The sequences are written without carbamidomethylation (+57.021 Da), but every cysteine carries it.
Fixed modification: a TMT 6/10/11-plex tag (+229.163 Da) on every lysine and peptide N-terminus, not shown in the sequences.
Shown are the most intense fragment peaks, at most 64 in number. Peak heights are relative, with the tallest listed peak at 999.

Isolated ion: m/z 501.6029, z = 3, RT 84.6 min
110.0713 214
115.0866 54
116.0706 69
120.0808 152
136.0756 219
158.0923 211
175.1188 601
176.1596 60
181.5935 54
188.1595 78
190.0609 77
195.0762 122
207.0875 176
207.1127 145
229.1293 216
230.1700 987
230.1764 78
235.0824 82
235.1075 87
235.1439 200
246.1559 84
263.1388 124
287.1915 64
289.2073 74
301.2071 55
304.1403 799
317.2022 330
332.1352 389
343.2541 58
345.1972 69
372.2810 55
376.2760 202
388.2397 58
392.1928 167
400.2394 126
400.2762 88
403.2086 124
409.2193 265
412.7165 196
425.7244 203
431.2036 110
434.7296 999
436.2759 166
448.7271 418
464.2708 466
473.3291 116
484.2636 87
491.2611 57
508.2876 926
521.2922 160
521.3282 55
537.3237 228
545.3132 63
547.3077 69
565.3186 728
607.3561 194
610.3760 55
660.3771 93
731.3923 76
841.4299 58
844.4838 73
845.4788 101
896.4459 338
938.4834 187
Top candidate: SFTPD(-h2o)HVVYAR
Reliability: strong
Not ruled out: none
Modifications: dehydration on D5
Chemical formula: C67[13C]4H104N17[15N]O18
Theoretical neutral mass: 1501.7881 Da
Matched intensity: 66%
Bond coverage: 9 of 10
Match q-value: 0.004
Fragment matches: Imm-H (110.0713), Imm-F (120.0808), Imm-Y (136.0756), y1-NH3 (158.0923), y1 (175.1188), int(PD(-h2o)) (195.0762), int(D(-h2o)H-CO) (207.0875), int(YA-CO) (207.1127), y2-NH3 (229.1293), intact tag (230.1700), int(D(-h2o)H) (235.0824), int(YA) (235.1075), int(VY-CO) (235.1439), y2 (246.1559), int(VY) (263.1388), a1 (289.2073), b1 (317.2022), int(PD(-h2o)H) (332.1352), y3-NH3 (392.1928), y3 (409.2193), int(PD(-h2o)HV) (431.2036), a2 (436.2759), b6 2+ (448.7271), b2 (464.2708), y4-NH3 (491.2611), y4 (508.2876), a3 (537.3237), b3-H2O (547.3077), b3 (565.3186), y5 (607.3561), y7 (841.4299), b6 (896.4459), y8 (938.4834)

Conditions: The biological material was derived from Sus scrofa domesticus. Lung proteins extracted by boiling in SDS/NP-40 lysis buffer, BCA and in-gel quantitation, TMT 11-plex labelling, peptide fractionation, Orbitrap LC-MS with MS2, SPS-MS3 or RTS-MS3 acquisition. Experimental condition: material: lung tissue; tmt mix: control and hydrogen sulfide inhalation lung samples; fraction: fraction 4. Enzyme used for proteolysis: trypsin. Note that the data were acquired on Orbitrap Fusion Lumos with HCD fragmentation.